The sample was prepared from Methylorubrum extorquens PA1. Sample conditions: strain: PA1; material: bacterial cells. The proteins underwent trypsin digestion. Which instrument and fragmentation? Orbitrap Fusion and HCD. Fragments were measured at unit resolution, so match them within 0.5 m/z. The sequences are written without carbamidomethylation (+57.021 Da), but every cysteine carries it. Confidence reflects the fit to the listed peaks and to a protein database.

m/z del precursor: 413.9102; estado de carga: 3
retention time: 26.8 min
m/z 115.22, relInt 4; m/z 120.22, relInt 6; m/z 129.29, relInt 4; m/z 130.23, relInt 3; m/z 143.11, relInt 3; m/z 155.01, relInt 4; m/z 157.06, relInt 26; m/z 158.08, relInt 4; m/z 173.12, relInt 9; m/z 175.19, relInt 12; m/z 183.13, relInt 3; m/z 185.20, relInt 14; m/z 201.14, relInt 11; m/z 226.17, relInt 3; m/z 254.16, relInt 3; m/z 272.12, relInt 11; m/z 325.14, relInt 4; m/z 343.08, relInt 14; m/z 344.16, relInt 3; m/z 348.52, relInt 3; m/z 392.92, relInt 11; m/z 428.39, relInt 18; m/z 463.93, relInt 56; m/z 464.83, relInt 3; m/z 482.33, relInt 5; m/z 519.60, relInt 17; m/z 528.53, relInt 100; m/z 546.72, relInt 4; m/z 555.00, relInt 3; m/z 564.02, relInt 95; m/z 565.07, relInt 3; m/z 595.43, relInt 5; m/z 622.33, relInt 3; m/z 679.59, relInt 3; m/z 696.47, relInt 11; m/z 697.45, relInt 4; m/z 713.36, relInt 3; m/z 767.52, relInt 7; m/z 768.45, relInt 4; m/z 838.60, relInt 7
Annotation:
mz,ion
175.19,y1 +R
343.08,y3 +PA
713.36,y6 +TLR
392.92,y7^2+ +A
463.93,y9^2+ +AA
528.53,y10^2+ +E
564.02,y11^2+ +A
185.20,b2 +LA
482.33,y4-NH3
595.43,y5-NH3
696.47,y6-NH3
767.52,y7-NH3
519.60,y10-H2O^2+
157.06,y1-H2O or a2
428.39,y8^2+ or a5
697.45,y6-NH3 isotope
768.45,y7-NH3 isotope
Call: LAEAAATLRPAR (confident)
Modifications: none | Formula: C53H94N18O16 | Explained intensity: 80% | Cleavages seen: 7 of 11 | Precursor neutral mass: 1238.709 Da | Order not shown by the fragments: T7-R9, P10-A11